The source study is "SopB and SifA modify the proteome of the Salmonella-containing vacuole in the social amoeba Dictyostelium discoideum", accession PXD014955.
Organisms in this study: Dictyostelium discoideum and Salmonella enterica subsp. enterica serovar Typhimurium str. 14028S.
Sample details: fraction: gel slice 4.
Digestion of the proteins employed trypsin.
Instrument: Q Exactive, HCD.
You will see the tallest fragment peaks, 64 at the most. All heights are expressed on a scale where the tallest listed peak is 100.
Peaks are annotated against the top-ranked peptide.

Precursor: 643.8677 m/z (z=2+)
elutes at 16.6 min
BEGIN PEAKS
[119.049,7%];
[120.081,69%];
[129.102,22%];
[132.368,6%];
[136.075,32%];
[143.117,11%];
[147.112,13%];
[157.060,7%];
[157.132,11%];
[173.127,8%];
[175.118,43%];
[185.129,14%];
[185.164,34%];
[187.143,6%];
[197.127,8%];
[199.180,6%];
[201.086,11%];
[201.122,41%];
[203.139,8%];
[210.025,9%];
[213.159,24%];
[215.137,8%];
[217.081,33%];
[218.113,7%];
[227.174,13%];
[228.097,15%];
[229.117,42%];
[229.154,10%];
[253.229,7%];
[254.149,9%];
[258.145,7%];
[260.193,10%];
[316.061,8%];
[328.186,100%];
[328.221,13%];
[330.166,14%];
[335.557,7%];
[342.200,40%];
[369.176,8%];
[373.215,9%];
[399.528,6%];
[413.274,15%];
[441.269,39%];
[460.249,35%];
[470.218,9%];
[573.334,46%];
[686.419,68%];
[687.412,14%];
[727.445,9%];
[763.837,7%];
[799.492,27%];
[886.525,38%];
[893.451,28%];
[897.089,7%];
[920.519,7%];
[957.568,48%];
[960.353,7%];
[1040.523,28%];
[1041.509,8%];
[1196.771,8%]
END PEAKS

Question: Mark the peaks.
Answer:
175.12	y1
217.08	b2
330.17	b3
373.22	y3
460.25	y4
470.22	b5-H2O
573.33	y5
686.42	y6
799.49	y7
886.53	y8
957.57	y9

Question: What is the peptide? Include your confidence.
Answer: TDIASIIISPTR, probability 0.99

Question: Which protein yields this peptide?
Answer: Probable ATP-dependent RNA helicase ddx55 (ddx55, Q54EC2, Dictyostelium discoideum), residues 82 to 93.

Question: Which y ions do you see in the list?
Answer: y1, y3, y4, y5, y6, y7, y8 and y9.